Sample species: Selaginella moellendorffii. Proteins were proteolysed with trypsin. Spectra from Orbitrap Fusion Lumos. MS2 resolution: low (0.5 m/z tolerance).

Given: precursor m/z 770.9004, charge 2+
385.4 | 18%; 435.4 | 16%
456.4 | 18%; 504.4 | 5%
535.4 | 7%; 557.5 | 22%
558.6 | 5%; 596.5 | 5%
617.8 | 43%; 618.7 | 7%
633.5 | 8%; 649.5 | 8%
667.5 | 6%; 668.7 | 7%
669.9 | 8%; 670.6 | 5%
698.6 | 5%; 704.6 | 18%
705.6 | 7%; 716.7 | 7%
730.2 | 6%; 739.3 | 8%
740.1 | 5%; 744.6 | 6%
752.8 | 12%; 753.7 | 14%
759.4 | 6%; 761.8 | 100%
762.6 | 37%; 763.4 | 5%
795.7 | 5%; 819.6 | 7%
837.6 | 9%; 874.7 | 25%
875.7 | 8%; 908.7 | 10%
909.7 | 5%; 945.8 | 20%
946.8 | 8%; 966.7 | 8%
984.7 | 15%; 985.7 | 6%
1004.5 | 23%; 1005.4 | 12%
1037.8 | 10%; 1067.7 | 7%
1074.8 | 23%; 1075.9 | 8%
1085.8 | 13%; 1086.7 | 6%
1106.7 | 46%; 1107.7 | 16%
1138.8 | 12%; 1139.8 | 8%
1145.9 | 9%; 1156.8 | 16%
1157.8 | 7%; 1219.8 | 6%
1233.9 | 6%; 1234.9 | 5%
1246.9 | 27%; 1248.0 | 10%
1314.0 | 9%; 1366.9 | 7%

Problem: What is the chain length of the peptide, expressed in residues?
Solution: 14 residues long.

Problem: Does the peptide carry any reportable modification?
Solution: Yes. To report: oxidation on M2.

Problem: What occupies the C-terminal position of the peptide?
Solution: Arginine, symbol R.

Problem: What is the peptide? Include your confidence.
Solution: FM(ox)TAEALGFTAPLR
Assignment confidence: high

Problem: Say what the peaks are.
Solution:
385.4  y(3)
456.4  y(4)
557.5  y(5)
558.6  y(5) 13C
596.5  b(5)
649.5  b(6)-H2O
667.5  b(6)
704.6  y(6)
705.6  y(6) 13C
744.6  y(7)-NH3
819.6  b(8)-H2O
837.6  b(8)
874.7  y(8)
875.7  y(8) 13C
945.8  y(9)
946.8  y(9) 13C
966.7  b(9)-H2O
984.7  b(9)
985.7  b(9) 13C
1067.7  b(10)-H2O
1074.8  y(10)
1075.9  y(10) 13C
1085.8  b(10)
1086.7  b(10) 13C
1138.8  b(11)-H2O
1139.8  b(11)-H2O 13C
1145.9  y(11)
1156.8  b(11)
1157.8  b(11) 13C
1246.9  y(12)
1248.0  y(12) 13C
1366.9  b(13)

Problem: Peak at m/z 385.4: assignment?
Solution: That's y(3) at m/z 385.4, in other words the last 3 residues (PLR), charge 1+.